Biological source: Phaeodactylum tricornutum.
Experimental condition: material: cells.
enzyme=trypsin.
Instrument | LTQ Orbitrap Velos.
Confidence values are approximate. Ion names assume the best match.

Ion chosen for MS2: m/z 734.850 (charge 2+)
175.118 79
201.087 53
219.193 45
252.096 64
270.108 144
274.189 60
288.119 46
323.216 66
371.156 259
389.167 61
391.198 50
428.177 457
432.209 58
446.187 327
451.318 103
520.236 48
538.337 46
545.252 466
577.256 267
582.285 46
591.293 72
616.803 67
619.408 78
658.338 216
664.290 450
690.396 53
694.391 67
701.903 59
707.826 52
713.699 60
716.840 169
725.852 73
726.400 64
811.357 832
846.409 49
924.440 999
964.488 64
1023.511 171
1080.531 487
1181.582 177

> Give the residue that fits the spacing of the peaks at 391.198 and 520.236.
A residue mass of 129.043, that of glutamate (E), matches the observed gap of 129.038.

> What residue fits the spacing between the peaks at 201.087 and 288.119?
For a gap of 87.032, the match is serine (S), with residue mass 87.032.

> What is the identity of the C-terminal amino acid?
It is arginine (R).

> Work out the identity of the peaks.
175.118 → y1
201.087 → b2
270.108 → b3-H2O
288.119 → b3
371.156 → b4-H2O
389.167 → b4
391.198 → y3
428.177 → b5-H2O
446.187 → b5
520.236 → y4
545.252 → b6
577.256 → y5
582.285 → y11-H2O^2
591.293 → y11^2
658.338 → b7
664.290 → y6
811.357 → y7
924.440 → y8
1023.511 → y9
1080.531 → y10
1181.582 → y11

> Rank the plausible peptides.
(+42.01)-ASSTGVLFSGESER
How sure: secure

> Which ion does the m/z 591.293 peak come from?
At m/z 591.293: y11^2, corresponding to the last 11 residues (TGVLFSGESER), charge 2+.

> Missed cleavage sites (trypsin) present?
Count: 0.